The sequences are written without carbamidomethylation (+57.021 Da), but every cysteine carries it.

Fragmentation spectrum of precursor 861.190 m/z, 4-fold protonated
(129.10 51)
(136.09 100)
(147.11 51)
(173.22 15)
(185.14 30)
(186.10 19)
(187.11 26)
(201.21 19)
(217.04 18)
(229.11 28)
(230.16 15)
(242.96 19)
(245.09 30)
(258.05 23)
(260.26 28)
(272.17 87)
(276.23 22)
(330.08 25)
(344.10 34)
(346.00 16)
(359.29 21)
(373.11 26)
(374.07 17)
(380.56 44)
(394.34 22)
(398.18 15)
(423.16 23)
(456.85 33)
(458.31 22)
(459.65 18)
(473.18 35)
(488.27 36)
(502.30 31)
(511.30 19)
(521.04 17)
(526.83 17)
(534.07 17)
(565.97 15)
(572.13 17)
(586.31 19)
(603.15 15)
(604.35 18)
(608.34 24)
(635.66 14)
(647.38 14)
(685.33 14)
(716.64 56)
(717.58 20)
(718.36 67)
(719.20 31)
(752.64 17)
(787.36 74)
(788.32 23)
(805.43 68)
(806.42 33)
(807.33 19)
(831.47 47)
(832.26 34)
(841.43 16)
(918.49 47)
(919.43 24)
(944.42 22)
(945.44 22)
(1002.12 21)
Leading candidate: DRVYLASLETLDNGKPFQESYALDLDEVIK
Match confidence: secure, 99%
Could also be: none close
Modified residues: none | Share of listed intensity explained: 40% | Bond coverage: 11 of 29 | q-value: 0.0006 | Order not fixed by the main ion series: D1-R2, V3-L5, E9-A22, D24-D26
Marked peaks: y1-H2O+ = 129.10 | imm Y = 136.09 | y1+ = 147.11 | y2+ = 260.26 | b2+ = 272.17 | y3+ = 359.29 | y4+ = 488.27 | y5-NH3+ = 586.31 | b5+ = 647.38 | b6+ = 718.36 | b6+ 13C = 719.20 | b7+ = 805.43 | b7+ 13C = 806.42 | y7+ = 831.47 | b8+ = 918.49 | b8+ 13C = 919.43 | y8+ = 944.42

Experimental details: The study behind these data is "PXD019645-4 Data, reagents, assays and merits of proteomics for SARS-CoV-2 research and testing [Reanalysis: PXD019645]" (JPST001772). Spectral libraries for DIA and PRM assays of viral proteins were also generated. Cleavage enzyme: trypsin. Instrument | Orbitrap Fusion Lumos. Fragments were measured at unit resolution, so match them within 0.5 m/z.